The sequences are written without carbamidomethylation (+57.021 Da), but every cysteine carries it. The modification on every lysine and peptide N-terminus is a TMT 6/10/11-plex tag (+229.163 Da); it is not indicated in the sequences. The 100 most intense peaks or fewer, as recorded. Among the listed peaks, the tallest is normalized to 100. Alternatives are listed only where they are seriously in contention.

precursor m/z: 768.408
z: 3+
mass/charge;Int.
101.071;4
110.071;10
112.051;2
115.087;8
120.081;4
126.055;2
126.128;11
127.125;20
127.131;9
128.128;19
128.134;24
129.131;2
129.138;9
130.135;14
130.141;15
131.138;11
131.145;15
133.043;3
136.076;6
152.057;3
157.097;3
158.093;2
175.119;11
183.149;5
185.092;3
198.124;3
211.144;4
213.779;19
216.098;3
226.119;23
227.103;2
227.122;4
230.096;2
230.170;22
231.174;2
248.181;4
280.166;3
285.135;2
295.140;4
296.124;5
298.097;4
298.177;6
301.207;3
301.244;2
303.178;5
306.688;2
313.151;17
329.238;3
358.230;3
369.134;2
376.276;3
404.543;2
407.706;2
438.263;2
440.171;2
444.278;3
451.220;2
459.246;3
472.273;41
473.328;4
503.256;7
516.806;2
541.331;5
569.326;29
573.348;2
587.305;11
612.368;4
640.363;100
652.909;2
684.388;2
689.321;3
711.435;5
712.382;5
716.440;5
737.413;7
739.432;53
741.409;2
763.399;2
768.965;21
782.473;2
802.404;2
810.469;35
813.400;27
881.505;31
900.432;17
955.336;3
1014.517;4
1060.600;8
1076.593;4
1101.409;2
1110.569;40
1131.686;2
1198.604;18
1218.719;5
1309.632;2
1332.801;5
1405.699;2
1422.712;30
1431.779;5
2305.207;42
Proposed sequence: AGNPAVAAPQSPLSPEGAHFR
Reliability: near certain
PTMs: only the fixed ones
Chemical formula: C99[13C]4H160N29[15N]O30
Cleavages seen: 14 of 20
Measured neutral mass: 2302.202 Da
Order not fixed by the main ion series: P9-S11, P12-L13, P15-E16, G17-A18, H19-F20
Fragment annotation: y1 at 175.119, y3 at 459.246, y5 at 587.305, y7 at 813.400, y8 at 900.432, y10 at 1110.569, y13 at 1422.712, b1 at 301.207, b2 at 358.230, b3 at 472.273, b4 at 569.326, b5 at 640.363, b6 at 739.432, b7 at 810.469, b8 at 881.505, y1-17 at 158.093, y13-17 at 1405.699, a3 at 444.278, a4 at 541.331, a5 at 612.368, a6 at 711.435, a7 at 782.473, int. SP-28 at 157.097, int. PL-28 at 183.149, int. SP at 185.092, int. PQ-28 at 198.124, int. PL at 211.144, int. QS at 216.098, int. PQ at 226.119, int. PE at 227.103, int. SPL-18 at 280.166, int. HF at 285.135, int. PQS-18 at 295.140, int. SPL at 298.177, int. PQS at 313.151, immonium Q at 101.071, immonium H at 110.071, immonium F at 120.081, whole tag at 230.170, reporter ion at 126.128, reporter ion at 127.125, reporter ion at 127.131, reporter ion at 128.128, reporter ion at 128.134, reporter ion at 129.131, reporter ion at 129.138, reporter ion at 130.135, reporter ion at 130.141, reporter ion at 131.138, reporter ion at 131.145, int. PQ 13C at 227.122, whole tag 13C at 231.174

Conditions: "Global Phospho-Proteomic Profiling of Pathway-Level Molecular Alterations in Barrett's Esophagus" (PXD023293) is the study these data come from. Sample source (organism): Homo sapiens. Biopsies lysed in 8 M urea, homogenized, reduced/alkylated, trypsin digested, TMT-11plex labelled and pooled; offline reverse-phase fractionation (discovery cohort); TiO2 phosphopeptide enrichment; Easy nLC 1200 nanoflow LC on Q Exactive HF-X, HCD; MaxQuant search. Experimental condition: material: esophageal biopsy; multiplexed: Barrett's esophagus, paired adjacent normal and non-Barrett's control biopsies. Proteolysis: trypsin. The spectra were recorded on Q Exactive HF-X. Note that fragments of known charge are reported as if singly charged.